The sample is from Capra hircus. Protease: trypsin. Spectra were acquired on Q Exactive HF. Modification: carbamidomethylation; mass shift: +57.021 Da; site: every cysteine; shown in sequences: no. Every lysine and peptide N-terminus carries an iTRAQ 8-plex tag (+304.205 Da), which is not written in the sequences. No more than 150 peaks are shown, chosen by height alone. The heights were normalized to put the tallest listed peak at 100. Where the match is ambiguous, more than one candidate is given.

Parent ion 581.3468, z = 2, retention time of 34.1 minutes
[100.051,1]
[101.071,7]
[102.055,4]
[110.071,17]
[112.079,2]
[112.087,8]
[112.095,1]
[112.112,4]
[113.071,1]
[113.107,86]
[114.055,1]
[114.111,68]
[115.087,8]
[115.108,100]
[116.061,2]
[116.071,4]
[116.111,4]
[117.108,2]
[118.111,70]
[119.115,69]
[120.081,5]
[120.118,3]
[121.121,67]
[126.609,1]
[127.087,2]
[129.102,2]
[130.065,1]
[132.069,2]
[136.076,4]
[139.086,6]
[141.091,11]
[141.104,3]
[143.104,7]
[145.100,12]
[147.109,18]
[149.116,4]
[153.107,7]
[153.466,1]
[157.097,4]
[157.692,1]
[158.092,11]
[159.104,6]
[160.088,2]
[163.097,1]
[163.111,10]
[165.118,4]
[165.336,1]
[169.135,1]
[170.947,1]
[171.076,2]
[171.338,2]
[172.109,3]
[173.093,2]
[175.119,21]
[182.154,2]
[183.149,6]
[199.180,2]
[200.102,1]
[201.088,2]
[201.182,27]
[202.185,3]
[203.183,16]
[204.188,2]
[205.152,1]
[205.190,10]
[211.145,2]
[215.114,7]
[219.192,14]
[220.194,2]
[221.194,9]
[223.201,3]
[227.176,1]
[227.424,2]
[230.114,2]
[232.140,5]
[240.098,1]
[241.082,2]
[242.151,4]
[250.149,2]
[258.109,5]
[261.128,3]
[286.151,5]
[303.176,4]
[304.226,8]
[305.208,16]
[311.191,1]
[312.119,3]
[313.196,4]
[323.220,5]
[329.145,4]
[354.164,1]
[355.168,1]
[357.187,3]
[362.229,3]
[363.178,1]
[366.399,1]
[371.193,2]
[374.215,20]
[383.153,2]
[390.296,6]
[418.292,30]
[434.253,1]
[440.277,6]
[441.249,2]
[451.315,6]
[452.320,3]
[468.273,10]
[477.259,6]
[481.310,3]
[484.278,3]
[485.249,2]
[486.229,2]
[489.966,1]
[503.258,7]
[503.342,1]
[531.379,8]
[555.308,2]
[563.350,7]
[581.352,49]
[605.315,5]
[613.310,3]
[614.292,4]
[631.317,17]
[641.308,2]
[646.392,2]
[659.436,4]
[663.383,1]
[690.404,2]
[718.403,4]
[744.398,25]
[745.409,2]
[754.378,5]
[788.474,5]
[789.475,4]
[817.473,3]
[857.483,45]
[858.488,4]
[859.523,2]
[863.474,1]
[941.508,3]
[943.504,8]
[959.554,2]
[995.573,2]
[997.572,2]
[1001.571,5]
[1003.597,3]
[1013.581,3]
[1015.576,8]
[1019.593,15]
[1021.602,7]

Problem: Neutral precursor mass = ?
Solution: Take the m/z, subtract 1.00728, multiply what remains by 2, and you get 1160.679 Da.

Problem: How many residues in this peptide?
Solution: 8 amino acid residues.

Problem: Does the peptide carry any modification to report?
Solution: No, none to report.

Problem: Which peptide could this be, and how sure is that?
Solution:
1. LIQEAAGR, 99%

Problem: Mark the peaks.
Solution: 175.119 -> y1, 232.140 -> y2, 303.176 -> y3, 374.215 -> y4, 503.258 -> y5, 631.317 -> y6, 744.398 -> y7, 418.292 -> b1, 531.379 -> b2, 659.436 -> b3, 788.474 -> b4, 859.523 -> b5, 158.092 -> y1-NH3, 215.114 -> y2-NH3, 286.151 -> y3-NH3, 357.187 -> y4-NH3, 485.249 -> y5-H2O, 486.229 -> y5-NH3, 613.310 -> y6-H2O, 614.292 -> y6-NH3, 390.296 -> a1, 581.352 -> prec++, 200.102 -> int(AAG), 329.145 -> int(QEA), 371.193 -> int(IQE), 101.071 -> imm. Q, 102.055 -> imm. E, 112.087 -> imm. R-NH3, 113.107 -> reporter ion, 114.111 -> reporter ion, 115.108 -> reporter ion, 116.111 -> reporter ion, 117.108 -> reporter ion, 118.111 -> reporter ion, 119.115 -> reporter ion, 120.118 -> reporter ion, 121.121 -> reporter ion, 789.475 -> b4 isotope

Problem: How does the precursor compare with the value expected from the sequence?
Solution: Expected m/z 581.3483; deviation -2.6 ppm.

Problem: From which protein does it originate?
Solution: Aldehyde dehydrogenase 1 family member A2 (ALDH1A2, A0A452G5H4), residues 270 to 277; number of other genes with the same peptide: 1.